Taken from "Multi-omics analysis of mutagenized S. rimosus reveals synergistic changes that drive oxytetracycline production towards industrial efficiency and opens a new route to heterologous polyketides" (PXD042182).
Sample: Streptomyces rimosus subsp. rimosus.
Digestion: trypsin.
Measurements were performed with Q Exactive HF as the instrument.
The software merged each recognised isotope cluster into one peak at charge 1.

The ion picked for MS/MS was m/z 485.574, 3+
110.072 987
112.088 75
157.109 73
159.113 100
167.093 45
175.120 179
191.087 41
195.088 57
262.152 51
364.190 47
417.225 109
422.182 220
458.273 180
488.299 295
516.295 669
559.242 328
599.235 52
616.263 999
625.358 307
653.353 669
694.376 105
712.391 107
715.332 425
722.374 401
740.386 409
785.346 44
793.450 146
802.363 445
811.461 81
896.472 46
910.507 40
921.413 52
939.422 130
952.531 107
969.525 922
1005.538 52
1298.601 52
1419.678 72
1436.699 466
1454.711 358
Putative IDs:
* RPYVHSVGHC[Carbamidomethyl]SR (prob. 99%)
Modifications: carbamidomethylation on C10
Chemical formula: C61H95N23O17S
Calculated monoisotopic mass: 1453.6997 Da
Matched intensity: 76%
Backbone bonds with an ion: 10 of 11
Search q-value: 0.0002
Protein's organism: Streptomyces rimosus
Measured neutral mass: 1453.700 Da
Order not shown by the fragments: P2-Y3
Peaks accounted for:
- 175.120: y1+ +R
- 262.152: y2+ +S
- 422.182: y3+ +C[Carbamidomethyl]
- 559.242: y4+ +H
- 616.263: y5+ +G
- 715.332: y6+ +V
- 802.363: y7+ +S
- 939.422: y8+ +H
- 1298.601: y11+ +PYV
- 417.225: b3+ +RPY
- 516.295: b4+ +V
- 653.353: b5+ +H
- 740.386: b6+ +S
- 896.472: b8+ +VG
- 157.109: y1-H2O+
- 599.235: y5-NH3+
- 921.413: y8-H2O+
- 722.374: b6-H2O+
- 488.299: a4+
- 625.358: a5+
- 712.391: a6+
- 1454.711: parent+
- 167.093: GH-CO internal
- 195.088: GH internal
- 110.072: immonium H
- 112.088: immonium R-NH3